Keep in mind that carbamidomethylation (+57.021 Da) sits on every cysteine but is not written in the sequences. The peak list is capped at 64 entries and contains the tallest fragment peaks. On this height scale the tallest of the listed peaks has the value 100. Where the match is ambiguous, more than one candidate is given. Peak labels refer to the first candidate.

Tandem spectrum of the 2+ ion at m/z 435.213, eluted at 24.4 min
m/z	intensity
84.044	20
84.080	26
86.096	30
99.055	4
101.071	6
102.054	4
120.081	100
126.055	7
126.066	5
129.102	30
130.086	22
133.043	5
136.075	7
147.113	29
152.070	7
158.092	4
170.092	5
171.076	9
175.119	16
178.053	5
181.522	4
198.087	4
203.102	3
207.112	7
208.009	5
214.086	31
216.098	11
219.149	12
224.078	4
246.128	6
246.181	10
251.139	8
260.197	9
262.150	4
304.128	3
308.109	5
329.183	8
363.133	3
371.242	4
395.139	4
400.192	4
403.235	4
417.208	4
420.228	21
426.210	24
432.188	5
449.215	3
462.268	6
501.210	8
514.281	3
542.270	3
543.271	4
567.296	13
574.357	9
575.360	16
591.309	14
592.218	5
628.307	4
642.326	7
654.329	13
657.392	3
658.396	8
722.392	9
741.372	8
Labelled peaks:
m/z 84.044: imm Q-NH3
m/z 84.080: imm K-NH3
m/z 86.096: imm L/I
m/z 101.071: a1
m/z 120.081: imm F
m/z 129.102: y1-H2O
m/z 130.086: y1-NH3
m/z 133.043: imm C(cam)
m/z 147.113: y1
m/z 198.087: b2-H2O
m/z 216.098: b2
m/z 260.197: y2
m/z 308.109: internal-FC
m/z 395.139: internal-SFC
m/z 420.228: y3
m/z 426.210: precursor-H2O²⁺
m/z 432.188: b4-H2O
m/z 567.296: y4
m/z 592.218: b5-H2O
m/z 654.329: y5
Peptide call: QSSFCLK
Chance of being right: 99%
Other contenders: -
Monoisotopic mass: 868.4113 Da; Intensity explained: 56%; Bonds covered: 5 of 6; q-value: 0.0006; Taxon: Pisum sativum; Neutral mass: 868.411 Da; Order not shown by the fragments: Q1-S2

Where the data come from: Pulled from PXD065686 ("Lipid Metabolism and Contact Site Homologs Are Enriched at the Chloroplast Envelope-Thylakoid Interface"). Species of origin: Lathyrus oleraceus. Sample details: material: chloroplast membrane fraction; extract: sucrose gradient membrane fraction, in-gel tryptic digest. Proteins were proteolysed with trypsin. Acquisition was done on Orbitrap Eclipse.